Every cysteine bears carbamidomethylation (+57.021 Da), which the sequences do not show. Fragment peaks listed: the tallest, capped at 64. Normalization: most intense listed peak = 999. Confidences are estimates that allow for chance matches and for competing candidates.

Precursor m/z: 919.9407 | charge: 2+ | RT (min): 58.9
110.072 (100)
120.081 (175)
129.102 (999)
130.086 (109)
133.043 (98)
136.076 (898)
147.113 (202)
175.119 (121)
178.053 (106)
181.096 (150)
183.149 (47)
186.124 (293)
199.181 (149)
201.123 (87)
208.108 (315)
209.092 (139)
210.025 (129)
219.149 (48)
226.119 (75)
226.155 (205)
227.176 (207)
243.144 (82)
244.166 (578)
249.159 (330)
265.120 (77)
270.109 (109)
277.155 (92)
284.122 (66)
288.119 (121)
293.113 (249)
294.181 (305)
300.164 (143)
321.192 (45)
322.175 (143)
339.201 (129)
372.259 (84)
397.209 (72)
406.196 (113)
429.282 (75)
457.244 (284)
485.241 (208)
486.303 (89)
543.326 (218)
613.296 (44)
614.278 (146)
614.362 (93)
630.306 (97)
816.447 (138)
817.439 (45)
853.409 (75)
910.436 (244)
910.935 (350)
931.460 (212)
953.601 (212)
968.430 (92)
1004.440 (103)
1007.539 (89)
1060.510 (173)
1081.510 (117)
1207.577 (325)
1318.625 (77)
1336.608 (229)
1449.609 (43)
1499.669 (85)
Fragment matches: y1 +K = 147.113, y2 +P = 244.166, y3 +K = 372.259, y4 +G = 429.282, y5 +G = 486.303, y6 +G = 543.326, y8 +CL = 816.447, y9 +D = 931.460, y10 +E = 1060.510, y11 +F = 1207.577, y12 +E = 1336.608, y13 +Y = 1499.669, b2 +QP = 226.119, b3 +L = 339.201, y1-H2O = 129.102, y1-NH3 = 130.086, y2-H2O = 226.155, y12-H2O = 1318.625, b2-H2O = 208.108, b2-NH3 = 209.092, b3-H2O = 321.192, b3-NH3 = 322.175, b4-NH3 = 485.241, b5-H2O = 613.296, b5-NH3 = 614.278, b8-H2O = 1004.440, b13-NH3 = 1449.609, precursor-H2O 2+ = 910.436, precursor-NH3 2+ = 910.935, int GK = 186.124, int GGK = 243.144, int LY-CO = 249.159, int YE-CO = 265.120, int LY = 277.155, int YE = 293.113, int GGGK = 300.164, int LYE = 406.196, F immonium = 120.081, C(cam) immonium = 133.043, Y immonium = 136.076
Best hit: QPLYEFEDCLGGGKPK selected as M+1 (prob. 90%)
Mods: only the fixed ones | Formula: C82H124N20O26S | Calculated mass: 1836.8716 Da | Share of listed intensity explained: 74% | Backbone bonds with an ion: 13 of 15 | Protein: Ubiquitin-like modifier-activating enzyme ATG7 (ATG7, O95352) | Species: Homo sapiens | Neutral mass: 1837.867 Da (M+1 peak) | Order taken from the database: Q1-P2, C9-L10

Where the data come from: Sample origin: Homo sapiens. Digestion: trypsin. How were the ions fragmented? By HCD.